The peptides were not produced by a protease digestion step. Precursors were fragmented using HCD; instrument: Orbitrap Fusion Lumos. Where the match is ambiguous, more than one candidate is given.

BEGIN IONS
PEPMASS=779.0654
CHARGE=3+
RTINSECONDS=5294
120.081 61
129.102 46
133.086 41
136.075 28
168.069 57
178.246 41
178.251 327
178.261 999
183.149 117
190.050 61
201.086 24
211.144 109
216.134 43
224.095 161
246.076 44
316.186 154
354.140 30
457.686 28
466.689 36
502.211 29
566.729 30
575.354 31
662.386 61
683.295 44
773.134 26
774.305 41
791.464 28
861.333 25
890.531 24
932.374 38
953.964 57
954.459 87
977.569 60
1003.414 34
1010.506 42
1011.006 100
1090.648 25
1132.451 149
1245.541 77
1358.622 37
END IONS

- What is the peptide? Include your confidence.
  SHESADFSAAELISVSKFLPIS (confidence 99%)

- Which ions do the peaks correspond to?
  120.081 is Imm-F; 316.186 is y3; 354.140 is b3; 457.686 is b9-18(2+); 466.689 is b9(2+); 502.211 is b10(2+); 566.729 is b11(2+); 774.305 is b7; 791.464 is y7; 861.333 is b8; 890.531 is y8; 932.374 is b9; 953.964 is b18(2+); 954.459 is b18(2+) isotope; 977.569 is y9; 1003.414 is b10; 1010.506 is b19(2+); 1011.006 is b19(2+) isotope; 1090.648 is y10; 1132.451 is b11; 1245.541 is b12; 1358.622 is b13

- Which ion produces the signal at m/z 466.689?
  m/z 466.689 represents b9(2+), namely the first 9 residues (SHESADFSA), charge 2+.

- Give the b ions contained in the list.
  b3, b7, b8, b9, b10, b11, b12, b13, b18 and b19.

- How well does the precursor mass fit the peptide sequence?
  Calculated m/z: 779.0654; error: 0.0 ppm.

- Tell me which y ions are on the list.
  y3, y7, y8, y9 and y10.